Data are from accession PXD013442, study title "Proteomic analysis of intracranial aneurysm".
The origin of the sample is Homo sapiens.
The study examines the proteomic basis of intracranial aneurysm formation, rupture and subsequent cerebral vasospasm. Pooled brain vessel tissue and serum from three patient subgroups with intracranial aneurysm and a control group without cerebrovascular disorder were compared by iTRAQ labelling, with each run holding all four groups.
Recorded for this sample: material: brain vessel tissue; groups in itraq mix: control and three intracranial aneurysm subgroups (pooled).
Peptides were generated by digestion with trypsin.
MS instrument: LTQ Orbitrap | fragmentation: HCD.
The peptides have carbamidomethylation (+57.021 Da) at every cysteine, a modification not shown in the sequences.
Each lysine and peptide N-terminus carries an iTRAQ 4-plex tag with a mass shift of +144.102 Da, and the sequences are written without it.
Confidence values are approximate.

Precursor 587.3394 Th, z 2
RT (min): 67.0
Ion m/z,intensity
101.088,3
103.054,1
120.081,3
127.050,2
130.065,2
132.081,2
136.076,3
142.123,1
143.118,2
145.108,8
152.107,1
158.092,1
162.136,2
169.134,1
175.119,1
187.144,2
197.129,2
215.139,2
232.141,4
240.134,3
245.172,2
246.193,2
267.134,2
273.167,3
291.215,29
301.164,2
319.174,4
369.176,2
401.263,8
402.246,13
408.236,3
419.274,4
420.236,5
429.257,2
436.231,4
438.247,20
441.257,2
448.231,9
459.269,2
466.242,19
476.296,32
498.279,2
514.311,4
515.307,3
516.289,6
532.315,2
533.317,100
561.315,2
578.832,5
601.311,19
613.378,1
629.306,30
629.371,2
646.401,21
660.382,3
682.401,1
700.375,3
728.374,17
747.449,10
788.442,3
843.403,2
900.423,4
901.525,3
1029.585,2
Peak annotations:
145.11	intact tag
158.09	y1-NH3
175.12	y1
245.17	a1
273.17	b1
514.31	b3
561.32	y4
578.83	parent-NH3++
613.38	b4
660.38	y5
682.40	b5-H2O
788.44	y6
901.53	y7
Proposed peptide: QIQVSWLR
Assignment confidence: very likely
Modified residues: only the fixed ones; Calculated mass: 1172.6788 Da; Precursor mass error: -12.4 ppm; Explained intensity: 8%; Bond coverage: 5 of 7; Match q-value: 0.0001; From protein: Immunoglobulin heavy constant mu (IGHM, P01871); Location: 143-150; Observed mass: 1172.664 Da